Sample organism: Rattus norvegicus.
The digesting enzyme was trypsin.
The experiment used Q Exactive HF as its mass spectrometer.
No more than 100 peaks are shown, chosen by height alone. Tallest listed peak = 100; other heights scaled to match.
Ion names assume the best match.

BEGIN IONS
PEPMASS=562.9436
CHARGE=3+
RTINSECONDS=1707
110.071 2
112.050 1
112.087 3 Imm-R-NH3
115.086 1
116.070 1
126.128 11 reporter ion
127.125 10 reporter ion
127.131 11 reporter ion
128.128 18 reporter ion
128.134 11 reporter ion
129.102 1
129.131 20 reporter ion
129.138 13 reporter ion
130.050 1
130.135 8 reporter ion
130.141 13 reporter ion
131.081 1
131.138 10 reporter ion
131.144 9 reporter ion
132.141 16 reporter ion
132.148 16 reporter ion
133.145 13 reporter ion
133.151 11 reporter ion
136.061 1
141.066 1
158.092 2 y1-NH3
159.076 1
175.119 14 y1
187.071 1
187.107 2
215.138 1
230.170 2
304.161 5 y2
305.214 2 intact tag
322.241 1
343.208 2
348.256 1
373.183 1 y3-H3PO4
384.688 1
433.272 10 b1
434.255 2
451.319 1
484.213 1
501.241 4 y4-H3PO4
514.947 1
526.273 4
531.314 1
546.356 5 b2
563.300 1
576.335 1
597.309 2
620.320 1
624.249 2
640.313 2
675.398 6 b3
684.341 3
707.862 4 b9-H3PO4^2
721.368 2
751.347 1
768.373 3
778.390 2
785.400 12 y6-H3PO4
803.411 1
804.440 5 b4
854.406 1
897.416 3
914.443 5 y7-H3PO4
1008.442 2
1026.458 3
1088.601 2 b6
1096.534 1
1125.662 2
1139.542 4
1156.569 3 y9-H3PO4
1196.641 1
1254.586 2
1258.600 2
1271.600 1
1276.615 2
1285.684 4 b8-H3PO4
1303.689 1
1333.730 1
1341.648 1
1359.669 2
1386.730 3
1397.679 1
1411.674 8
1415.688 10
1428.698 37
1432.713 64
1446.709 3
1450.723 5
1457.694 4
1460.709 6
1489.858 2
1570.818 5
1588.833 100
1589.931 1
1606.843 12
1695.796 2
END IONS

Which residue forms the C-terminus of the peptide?
Arginine [R].

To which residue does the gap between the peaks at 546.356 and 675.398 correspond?
The observed gap, 129.042, agrees with the residue mass of glutamate (E), 129.043.

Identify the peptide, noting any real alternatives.
[+304.2071]-QLEEQRQS[+79.9663]ER
ID confidence: 99%

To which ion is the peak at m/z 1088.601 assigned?
m/z 1088.601, ion b6, the first 6 residues (QLEEQR), charge 1+.